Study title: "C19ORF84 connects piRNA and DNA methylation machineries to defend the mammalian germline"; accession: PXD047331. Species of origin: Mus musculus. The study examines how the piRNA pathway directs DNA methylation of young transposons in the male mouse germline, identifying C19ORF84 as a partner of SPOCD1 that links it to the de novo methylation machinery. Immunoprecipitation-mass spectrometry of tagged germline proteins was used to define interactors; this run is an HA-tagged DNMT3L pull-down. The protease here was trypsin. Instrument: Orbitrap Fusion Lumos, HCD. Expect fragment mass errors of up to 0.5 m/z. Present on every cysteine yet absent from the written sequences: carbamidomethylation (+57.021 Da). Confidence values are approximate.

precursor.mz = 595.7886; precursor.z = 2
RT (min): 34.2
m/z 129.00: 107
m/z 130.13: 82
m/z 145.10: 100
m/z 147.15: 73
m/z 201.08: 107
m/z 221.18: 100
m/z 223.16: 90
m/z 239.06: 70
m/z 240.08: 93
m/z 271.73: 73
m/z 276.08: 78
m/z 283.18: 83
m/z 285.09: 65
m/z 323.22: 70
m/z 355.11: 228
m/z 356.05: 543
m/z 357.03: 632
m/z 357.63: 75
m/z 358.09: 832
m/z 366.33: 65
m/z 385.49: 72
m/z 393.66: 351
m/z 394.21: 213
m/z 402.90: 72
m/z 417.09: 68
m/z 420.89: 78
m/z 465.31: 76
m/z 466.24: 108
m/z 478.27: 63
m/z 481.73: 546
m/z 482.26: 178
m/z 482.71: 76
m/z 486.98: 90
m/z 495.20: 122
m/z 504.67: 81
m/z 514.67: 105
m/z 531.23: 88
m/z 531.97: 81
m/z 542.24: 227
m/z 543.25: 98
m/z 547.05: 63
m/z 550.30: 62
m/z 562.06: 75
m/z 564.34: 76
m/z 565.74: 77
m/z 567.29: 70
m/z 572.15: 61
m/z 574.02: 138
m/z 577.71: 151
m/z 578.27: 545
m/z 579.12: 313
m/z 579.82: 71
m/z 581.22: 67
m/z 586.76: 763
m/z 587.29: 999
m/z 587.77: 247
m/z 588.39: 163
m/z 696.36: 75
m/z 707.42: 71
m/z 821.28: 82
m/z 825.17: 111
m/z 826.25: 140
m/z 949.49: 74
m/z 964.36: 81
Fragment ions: 147.15 [y1 +K]; 276.08 [y2 +E]; 567.29 [y4 +YK]; 696.36 [y5 +E]; 825.17 [y6 +E]; 481.73 [y7²⁺ +H]; 531.23 [y8²⁺ +V]; 366.33 [b3 +EVH]; 495.20 [b4 +E]; 394.21 [b6²⁺ +EY]; 129.00 [y1-H2O]; 550.30 [y4-NH3]; 201.08 [a2]; 586.76 [p-H2O²⁺]
Best match: EVHEEYKEK
Reliability: near certain, 98%
Mods: none | Elemental formula: C52H79N13O19 | Calculated monoisotopic mass: 1189.5615 Da | Intensity explained: 23% | Bond coverage: 8 of 8 | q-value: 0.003 | Taxon: Mus musculus | Residues whose order the peaks leave open: none